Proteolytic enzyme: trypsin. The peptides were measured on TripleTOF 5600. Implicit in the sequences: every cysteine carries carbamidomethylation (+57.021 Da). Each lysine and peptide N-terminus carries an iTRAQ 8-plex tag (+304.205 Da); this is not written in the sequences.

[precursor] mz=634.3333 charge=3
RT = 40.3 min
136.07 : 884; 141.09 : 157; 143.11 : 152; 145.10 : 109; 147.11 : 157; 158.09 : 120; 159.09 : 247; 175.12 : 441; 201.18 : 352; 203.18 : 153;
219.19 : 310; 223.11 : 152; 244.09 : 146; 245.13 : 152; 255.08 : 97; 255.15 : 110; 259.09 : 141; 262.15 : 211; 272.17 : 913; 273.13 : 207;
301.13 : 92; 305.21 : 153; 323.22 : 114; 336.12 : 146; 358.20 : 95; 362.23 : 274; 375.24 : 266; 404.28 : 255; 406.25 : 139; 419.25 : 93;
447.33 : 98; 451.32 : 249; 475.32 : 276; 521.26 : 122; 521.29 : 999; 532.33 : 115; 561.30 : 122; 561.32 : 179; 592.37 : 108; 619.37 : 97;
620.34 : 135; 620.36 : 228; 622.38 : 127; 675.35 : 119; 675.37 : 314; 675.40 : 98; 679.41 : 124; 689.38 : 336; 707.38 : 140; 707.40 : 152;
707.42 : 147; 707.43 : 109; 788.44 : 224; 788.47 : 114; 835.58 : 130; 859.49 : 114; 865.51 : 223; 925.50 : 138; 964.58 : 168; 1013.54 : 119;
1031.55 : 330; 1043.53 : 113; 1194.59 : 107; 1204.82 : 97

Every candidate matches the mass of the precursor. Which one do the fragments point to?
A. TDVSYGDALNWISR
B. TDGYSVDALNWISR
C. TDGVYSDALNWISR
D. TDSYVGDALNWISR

Option A: TDVSYGDALNWISR. b and y ions matched in the spectrum: 12 for A, 8 for B, 8 for C and 9 for D.

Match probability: 0.99
Ions assigned:
| m/z | ion |
|---|---|
| 175.12 | y1 |
| 262.15 | y2 |
| 375.24 | y3 |
| 561.32 | y4 |
| 675.35 | y5 |
| 788.44 | y6 |
| 859.49 | y7 |
| 1031.55 | y9 |
| 1194.59 | y10 |
| 521.29 | b2 |
| 620.36 | b3 |
| 707.38 | b4 |
| 245.13 | y2-NH3 |
| 358.20 | y3-NH3 |
| 689.38 | b4-H2O |
| 592.37 | a3 |
| 336.12 | YGD internal |
| 136.07 | immonium Y |